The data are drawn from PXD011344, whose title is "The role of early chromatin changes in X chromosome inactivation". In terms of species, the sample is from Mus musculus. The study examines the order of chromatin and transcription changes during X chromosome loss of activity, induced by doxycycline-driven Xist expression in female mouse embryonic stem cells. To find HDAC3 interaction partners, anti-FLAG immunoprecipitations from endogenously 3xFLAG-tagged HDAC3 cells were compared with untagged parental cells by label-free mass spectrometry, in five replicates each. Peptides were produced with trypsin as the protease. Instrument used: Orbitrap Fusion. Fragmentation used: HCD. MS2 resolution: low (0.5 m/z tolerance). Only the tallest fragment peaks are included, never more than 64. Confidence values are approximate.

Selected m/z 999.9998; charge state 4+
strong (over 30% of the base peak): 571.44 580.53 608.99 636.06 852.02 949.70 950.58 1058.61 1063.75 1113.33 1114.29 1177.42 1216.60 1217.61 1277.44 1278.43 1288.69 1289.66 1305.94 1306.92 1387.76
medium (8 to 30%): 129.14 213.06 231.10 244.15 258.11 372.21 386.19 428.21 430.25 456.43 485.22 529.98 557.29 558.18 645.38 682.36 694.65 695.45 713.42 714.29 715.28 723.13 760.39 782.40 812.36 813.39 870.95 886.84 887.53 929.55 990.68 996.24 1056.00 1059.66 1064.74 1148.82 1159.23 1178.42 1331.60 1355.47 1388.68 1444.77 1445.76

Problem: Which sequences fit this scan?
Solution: SQRPLLSFETEVGPCGAVEVPLDKIDPEGSNSGGTWPK, probability 0.99

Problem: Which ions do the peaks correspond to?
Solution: 244.15 y2; 430.25 y3; 645.38 y6; 1216.60 y12; 608.99 y12++; 1331.60 y13; 949.70 y18++; 1063.75 y20++; 1113.33 y21++; 1148.82 y22++; 1177.42 y23++; 1305.94 y26++; 870.95 y26+++; 1355.47 y27++; 372.21 b3; 695.45 b6; 782.40 b7; 929.55 b8; 1058.61 b9; 529.98 b9++; 580.53 b10++; 1288.69 b11; 1387.76 b12; 694.65 b12++; 129.14 y1-H2O; 723.13 b13++ or y14++; 1277.44 b24++ or y25++; 1444.77 b13 or y14; 1059.66 b9 13C; 1217.61 y12 13C; 1289.66 b11 13C; 1388.68 b12 13C

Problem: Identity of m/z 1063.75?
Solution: m/z 1063.75 represents y20++, namely the last 20 residues (EVPLDKIDPEGSNSGGTWPK), charge 2+.